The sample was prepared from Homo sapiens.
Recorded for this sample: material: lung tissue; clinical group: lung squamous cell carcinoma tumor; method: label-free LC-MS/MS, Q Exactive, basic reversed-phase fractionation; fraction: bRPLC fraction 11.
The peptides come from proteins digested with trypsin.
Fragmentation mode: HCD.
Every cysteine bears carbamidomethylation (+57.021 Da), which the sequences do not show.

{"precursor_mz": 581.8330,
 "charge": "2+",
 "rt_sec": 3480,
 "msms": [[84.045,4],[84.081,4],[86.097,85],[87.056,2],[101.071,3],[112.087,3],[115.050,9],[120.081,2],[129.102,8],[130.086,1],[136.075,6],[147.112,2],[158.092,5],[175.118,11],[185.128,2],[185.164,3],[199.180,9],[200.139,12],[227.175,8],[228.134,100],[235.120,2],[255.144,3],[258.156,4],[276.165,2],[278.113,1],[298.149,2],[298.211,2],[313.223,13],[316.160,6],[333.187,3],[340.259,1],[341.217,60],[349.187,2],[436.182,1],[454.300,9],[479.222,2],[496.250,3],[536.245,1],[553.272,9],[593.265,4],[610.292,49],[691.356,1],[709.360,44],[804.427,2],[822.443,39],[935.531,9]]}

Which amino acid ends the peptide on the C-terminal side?
Arginine (R)

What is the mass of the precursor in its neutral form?
The m/z less the proton mass (1.00728), all multiplied by 2, is 1161.651 Da.

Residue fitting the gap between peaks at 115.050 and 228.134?
The two peaks differ by 113.084; this matches leucine or isoleucine (L/I), residue mass 113.084.

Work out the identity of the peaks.
175.118 is y1 +R, 276.165 is y2 +T, 333.187 is y3 +G, 496.250 is y4 +Y, 553.272 is y5 +G, 610.292 is y6 +G, 709.360 is y7 +V, 822.443 is y8 +L, 935.531 is y9 +I, 115.050 is b1 +[+43.0058]-A, 228.134 is b2 +L, 341.217 is b3 +I, 454.300 is b4 +L, 158.092 is y1-NH3, 258.156 is y2-H2O, 316.160 is y3-NH3, 479.222 is y4-NH3, 536.245 is y5-NH3, 593.265 is y6-NH3, 691.356 is y7-H2O, 804.427 is y8-H2O, 87.056 is a1, 200.139 is a2, 313.223 is a3, 199.180 is internal LI-CO, 227.175 is internal LI, 278.113 is internal GGY, 340.259 is internal LIL, 86.097 is L/I immonium, 112.087 is R-NH3 immonium, 136.075 is Y immonium

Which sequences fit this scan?
1) [+43.0058]-ALILVGGYGTR [0.99]

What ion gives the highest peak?
Identity of m/z 228.134: b2 - the first 2 residues (AL), charge 1+.

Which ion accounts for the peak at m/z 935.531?
The ion observed at m/z 935.531 is y9. It represents the last 9 residues (ILVGGYGTR), charge 1+.

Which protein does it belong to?
Mannose-1-phosphate guanylyltransferase catalytic subunit beta (GMPPB, Q9Y5P6), residues 3 to 13.

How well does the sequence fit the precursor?
The mass error is +0.7 ppm, as the calculated m/z is 581.8326.